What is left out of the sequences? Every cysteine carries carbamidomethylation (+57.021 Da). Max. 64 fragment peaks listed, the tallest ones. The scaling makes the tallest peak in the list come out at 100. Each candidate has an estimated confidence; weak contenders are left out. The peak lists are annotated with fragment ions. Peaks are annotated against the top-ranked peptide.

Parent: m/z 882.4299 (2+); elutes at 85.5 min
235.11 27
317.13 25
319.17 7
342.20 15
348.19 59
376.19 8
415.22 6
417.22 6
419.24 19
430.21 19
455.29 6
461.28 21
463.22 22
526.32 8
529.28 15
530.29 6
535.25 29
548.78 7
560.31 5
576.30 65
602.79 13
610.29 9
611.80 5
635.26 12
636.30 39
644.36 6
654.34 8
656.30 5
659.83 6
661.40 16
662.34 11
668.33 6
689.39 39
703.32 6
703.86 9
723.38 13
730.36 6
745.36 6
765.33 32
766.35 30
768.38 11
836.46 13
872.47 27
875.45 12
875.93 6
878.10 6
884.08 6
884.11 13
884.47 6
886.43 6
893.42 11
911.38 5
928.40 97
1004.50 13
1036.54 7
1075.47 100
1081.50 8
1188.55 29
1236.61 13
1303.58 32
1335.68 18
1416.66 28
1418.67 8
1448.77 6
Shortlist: none found
Precursor neutral mass: 1762.845 Da

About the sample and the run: Species of origin: Adineta vaga. Recorded for this sample: material: whole animal soluble protein extract. Digestion enzyme: trypsin. What were the spectra measured on? timsTOF Pro.